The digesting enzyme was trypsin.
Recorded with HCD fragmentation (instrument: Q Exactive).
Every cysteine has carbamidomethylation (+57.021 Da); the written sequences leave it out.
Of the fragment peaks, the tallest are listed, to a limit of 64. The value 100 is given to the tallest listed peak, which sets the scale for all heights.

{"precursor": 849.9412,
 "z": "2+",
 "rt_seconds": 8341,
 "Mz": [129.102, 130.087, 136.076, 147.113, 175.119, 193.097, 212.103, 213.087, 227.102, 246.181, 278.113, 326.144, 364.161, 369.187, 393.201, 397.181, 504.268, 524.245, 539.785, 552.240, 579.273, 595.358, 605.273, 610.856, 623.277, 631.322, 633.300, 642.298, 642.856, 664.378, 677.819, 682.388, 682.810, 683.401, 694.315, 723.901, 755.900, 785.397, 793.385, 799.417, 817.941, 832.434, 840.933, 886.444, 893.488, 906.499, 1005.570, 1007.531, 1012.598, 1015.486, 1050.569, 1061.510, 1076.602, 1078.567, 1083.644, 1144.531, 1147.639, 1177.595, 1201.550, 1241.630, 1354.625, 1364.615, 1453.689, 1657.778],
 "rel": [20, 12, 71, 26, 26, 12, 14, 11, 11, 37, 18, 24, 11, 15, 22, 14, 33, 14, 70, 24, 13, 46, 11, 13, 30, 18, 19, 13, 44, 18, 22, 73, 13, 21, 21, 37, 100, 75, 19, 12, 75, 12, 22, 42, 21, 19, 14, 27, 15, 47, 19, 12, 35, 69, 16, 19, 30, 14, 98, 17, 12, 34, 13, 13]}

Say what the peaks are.
y1+ +K 147.11; y2+ +V 246.18; y10+ 1076.60; y11+ +A 1147.64; y12++ +H 642.86; y14++ +PE 755.90; y15++ +S 799.42; b5+ 552.24; b6+ +A 623.28; b12++ 642.30; b13+ +A 1354.63; b13++ 677.82; b14+ +V 1453.69; y1-H2O+ 129.10; y1-NH3+ 130.09; b6-H2O+ 605.27; b12-H2O++ 633.30; a5+ 524.25; precursor-H2O++ 840.93; int. PEH 364.16

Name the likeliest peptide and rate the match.
TSPEHASVMITEAVVK (prob. 99%)

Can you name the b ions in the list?
b5, b6, b12, b13 and b14.